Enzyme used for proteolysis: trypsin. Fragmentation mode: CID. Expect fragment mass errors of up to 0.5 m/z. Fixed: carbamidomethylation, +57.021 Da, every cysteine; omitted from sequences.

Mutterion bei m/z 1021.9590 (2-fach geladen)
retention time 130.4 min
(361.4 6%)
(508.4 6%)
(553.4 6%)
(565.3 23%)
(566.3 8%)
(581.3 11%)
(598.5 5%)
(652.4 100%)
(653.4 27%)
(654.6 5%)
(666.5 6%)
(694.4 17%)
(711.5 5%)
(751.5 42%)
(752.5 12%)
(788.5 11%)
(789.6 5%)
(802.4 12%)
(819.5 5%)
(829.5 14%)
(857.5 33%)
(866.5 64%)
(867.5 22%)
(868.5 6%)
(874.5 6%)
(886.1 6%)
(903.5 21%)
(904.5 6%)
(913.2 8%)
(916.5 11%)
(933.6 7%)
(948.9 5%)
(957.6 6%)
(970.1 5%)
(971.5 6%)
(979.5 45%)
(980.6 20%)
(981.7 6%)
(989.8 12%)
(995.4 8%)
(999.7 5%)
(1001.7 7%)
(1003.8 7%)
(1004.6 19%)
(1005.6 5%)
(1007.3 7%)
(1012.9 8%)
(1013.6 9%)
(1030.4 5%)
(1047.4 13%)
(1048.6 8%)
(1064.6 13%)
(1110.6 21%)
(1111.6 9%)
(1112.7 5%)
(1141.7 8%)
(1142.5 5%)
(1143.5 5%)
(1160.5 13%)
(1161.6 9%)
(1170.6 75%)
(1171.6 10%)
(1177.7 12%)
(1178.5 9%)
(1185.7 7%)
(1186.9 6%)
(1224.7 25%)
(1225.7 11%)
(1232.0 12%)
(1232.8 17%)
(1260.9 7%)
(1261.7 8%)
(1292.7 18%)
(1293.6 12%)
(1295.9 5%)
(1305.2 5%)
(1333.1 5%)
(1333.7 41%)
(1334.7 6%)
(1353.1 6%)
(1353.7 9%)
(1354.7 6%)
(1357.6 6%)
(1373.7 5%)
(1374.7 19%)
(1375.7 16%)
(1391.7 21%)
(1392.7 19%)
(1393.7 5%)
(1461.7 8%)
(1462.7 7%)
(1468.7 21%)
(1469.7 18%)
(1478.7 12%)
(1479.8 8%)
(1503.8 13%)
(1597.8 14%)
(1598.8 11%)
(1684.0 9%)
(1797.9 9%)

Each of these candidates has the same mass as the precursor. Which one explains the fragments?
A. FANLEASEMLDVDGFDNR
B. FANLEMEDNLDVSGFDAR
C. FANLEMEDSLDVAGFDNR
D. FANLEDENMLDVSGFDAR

Answer: D (FANLEDENMLDVSGFDAR).

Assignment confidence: 99%
What each peak is: 652.4 (y6), 866.5 (y8), 979.5 (y9), 751.5 (y7), 653.4 (y6 13C), 1224.7 (y11), 565.3 (y5), 867.5 (y8 13C), 1468.7 (y13), 1110.6 (y10), 1391.7 (b12), 980.6 (y9 13C), 1392.7 (b12 13C), 1374.7 (b12-NH3), 1469.7 (y13 13C), 1292.7 (b11), 1375.7 (b12-NH3 13C), 1597.8 (y14), 1064.6 (b9), 1160.5 (b10-NH3), 1047.4 (b9-NH3), 1293.6 (b11 13C), 802.4 (b7-NH3), 1177.7 (b10), 1478.7 (b13), 752.5 (y7 13C), 1598.8 (y14 13C), 1225.7 (y11 13C), 916.5 (b8-NH3), 1353.7 (y12), 1178.5 (b10 13C), 1797.9 (b16), 1111.6 (y10 13C), 1161.6 (b10-NH3 13C), 1012.9 (precursor-H2O^2), 1461.7 (b13-NH3), 913.2 (y16^2), 1048.6 (b9-NH3 13C), 566.3 (y5 13C), 1479.8 (b13 13C), 1462.7 (b13-NH3 13C), 1354.7 (y12 13C), 361.4 (y3), 508.4 (y4), 819.5 (b7), 1373.7 (b12-H2O)